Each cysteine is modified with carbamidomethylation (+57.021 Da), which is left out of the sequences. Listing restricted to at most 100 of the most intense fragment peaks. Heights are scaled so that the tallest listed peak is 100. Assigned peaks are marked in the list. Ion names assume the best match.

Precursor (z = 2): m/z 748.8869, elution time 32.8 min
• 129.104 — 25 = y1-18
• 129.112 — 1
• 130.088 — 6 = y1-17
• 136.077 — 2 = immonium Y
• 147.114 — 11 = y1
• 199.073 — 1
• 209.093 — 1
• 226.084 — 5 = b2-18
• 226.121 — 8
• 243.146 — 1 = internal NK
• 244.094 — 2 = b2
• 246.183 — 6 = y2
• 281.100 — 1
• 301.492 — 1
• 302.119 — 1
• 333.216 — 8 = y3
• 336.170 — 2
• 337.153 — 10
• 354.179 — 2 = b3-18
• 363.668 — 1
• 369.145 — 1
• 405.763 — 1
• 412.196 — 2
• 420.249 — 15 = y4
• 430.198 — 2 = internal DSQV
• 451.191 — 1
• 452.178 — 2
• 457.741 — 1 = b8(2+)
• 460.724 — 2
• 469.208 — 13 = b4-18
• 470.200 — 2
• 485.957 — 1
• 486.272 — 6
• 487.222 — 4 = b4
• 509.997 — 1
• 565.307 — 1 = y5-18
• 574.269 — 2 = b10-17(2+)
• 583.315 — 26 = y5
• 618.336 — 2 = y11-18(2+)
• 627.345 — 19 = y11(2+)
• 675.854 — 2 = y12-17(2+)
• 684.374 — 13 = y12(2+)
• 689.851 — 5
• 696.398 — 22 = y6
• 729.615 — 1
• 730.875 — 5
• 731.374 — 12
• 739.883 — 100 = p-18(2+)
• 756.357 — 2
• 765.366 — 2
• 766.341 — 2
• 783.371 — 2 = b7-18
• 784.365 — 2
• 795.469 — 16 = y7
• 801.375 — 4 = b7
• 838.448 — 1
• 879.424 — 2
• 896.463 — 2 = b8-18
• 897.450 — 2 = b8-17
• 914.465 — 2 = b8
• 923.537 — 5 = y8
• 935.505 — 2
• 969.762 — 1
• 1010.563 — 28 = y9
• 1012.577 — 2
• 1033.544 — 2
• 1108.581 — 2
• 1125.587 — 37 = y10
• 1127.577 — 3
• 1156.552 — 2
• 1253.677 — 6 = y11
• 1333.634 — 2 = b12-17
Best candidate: ENKDSQVIYSSVK (confidence 99%)
PTMs: none | Chemical formula: C64H105N17O24 | Theoretical neutral mass: 1495.7518 Da | Share of listed intensity explained: 80% | Bond coverage: 12 of 12 | Neutral mass: 1495.759 Da | Order not shown by the fragments: none

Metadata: The sample was prepared from Homo sapiens. Note that fragmentation was by HCD.